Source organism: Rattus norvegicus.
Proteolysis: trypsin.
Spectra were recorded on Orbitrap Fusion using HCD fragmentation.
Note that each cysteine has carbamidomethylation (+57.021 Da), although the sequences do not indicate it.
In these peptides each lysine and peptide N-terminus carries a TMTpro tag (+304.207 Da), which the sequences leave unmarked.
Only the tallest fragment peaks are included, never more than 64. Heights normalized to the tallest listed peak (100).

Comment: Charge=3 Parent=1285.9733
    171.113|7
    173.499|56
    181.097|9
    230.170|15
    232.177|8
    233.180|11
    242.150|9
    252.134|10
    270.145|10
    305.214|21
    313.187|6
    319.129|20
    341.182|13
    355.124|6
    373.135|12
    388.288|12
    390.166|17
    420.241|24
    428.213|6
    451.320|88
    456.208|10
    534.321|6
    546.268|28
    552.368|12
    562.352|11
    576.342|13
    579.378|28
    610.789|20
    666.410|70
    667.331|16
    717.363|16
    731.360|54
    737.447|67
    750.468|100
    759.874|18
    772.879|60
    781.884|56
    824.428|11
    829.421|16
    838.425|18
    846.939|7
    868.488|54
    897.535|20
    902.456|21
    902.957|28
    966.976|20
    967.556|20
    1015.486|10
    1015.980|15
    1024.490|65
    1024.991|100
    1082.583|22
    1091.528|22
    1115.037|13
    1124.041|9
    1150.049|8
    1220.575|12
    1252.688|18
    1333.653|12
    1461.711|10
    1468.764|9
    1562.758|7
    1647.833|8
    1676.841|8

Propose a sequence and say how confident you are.
DRPSESDELQTIQEDPTAASEGLDVMASQK
Estimated confidence: 99%
Alternative assignments: none in contention

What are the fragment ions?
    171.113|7 internal GL
    173.499|56 ?
    181.097|9 ?
    230.170|15 ?
    232.177|8 ?
    233.180|11 ?
    242.150|9 internal LQ
    252.134|10 internal PTA-H2O
    270.145|10 internal PTA
    305.214|21 tag ion
    313.187|6 ?
    319.129|20 ?
    341.182|13 internal PTAA
    355.124|6 internal QED-H2O
    373.135|12 internal QED
    388.288|12 ?
    390.166|17 ?
    420.241|24 b1
    428.213|6 internal PTAAS
    451.320|88 y1
    456.208|10 ?
    534.321|6 ?
    546.268|28 b7^2
    552.368|12 ?
    562.352|11 y2-NH3
    576.342|13 b2
    579.378|28 y2
    610.789|20 b8^2
    666.410|70 y3
    667.331|16 b9^2
    717.363|16 ?
    731.360|54 b10^2
    737.447|67 y4
    750.468|100 ?
    759.874|18 ?
    772.879|60 b11-H2O^2
    781.884|56 b11^2
    824.428|11 ?
    829.421|16 b12-H2O^2
    838.425|18 b12^2
    846.939|7 ?
    868.488|54 y5
    897.535|20 ?
    902.456|21 b13^2
    902.957|28 b13^2+i
    966.976|20 b14^2
    967.556|20 y6
    1015.486|10 b15-H2O^2
    1015.980|15 b15-NH3^2
    1024.490|65 b15^2
    1024.991|100 b15^2+i
    1082.583|22 y7
    1091.528|22 b7
    1115.037|13 b17-NH3^2
    1124.041|9 ?
    1150.049|8 b18-H2O^2
    1220.575|12 b8
    1252.688|18 y9
    1333.653|12 b9
    1461.711|10 b10
    1468.764|9 y11
    1562.758|7 b11
    1647.833|8 ?
    1676.841|8 ?

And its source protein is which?
Myelin basic protein (Mbp, A0A8L2QCS8), residues 222 to 251.

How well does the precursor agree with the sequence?
m/z (calc) = 1285.9732; error = +0.1 ppm.